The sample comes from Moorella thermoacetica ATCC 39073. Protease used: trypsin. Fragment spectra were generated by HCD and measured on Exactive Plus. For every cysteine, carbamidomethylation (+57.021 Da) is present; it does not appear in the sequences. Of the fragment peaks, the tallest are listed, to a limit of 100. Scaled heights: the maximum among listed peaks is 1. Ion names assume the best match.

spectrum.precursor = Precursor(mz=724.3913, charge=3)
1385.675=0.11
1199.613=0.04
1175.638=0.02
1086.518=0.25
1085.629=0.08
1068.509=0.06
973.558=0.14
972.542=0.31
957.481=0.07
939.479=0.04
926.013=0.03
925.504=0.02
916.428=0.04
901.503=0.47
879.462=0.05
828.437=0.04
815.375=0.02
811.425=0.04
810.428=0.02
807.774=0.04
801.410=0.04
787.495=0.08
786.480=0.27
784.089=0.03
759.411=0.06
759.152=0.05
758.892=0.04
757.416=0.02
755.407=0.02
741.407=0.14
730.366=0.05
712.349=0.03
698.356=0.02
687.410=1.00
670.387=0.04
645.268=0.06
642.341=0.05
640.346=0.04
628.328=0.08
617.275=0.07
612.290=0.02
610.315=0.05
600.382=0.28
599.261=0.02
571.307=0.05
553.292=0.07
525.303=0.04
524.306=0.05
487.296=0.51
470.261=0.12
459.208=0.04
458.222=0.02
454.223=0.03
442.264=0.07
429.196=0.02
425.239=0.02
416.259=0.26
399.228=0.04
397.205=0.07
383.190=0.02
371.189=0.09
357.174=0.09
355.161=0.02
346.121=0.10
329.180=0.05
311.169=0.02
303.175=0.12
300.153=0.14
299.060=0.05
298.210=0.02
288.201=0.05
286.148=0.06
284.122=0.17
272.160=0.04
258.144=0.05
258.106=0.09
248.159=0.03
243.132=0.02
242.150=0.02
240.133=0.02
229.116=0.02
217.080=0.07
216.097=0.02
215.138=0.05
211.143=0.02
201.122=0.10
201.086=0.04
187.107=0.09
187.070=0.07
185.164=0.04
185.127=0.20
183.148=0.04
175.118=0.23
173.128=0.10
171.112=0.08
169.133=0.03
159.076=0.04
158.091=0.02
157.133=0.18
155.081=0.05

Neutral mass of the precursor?
2170.152 Da, calculated as (m/z − 1.00728) × 3.

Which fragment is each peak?
157.13 (internal-LA-CO), 158.09 (y1-NH3), 159.08 (internal-TG), 171.11 (b2), 173.13 (internal-VT-CO), 175.12 (y1), 185.13 (internal-LA), 187.07 (internal-GE), 187.11 (internal-VS), 201.09 (internal-EA), 201.12 (internal-VT), 215.14 (internal-EL-CO), 217.08 (internal-SE), 240.13 (internal-VTG-H2O), 242.15 (internal-IQ), 243.13 (internal-EL), 258.11 (internal-GEA), 258.14 (internal-VTG), 272.16 (a3), 286.15 (y2-NH3), 298.21 (internal-LAI), 300.15 (b3), 303.18 (y2), 329.18 (internal-AVTG), 346.12 (internal-SEE), 357.17 (internal-GEAV), 371.19 (b4), 399.23 (y3-NH3), 416.26 (y3), 429.20 (internal-ELAD), 442.26 (a5), 459.21 (internal-LSEE), 470.26 (b5), 487.30 (y4), 553.29 (b6-H2O), 571.31 (b6), 600.38 (y5), 610.32 (b7-H2O), 628.33 (b7), 670.39 (y6-NH3), 687.41 (y6), 741.41 (b8), 786.48 (y7), 810.43 (b9-H2O), 828.44 (b9), 901.50 (y8), 939.48 (b10-H2O), 957.48 (b10), 972.54 (y9), 1068.51 (b11-H2O), 1085.63 (y10), 1086.52 (b11), 1199.61 (b12), 1385.68 (b14)

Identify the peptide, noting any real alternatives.
IGEAVTGLSEELADVSLAIQR (confidence 99%)

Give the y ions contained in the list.
y1, y2, y3, y4, y5, y6, y7, y8, y9 and y10.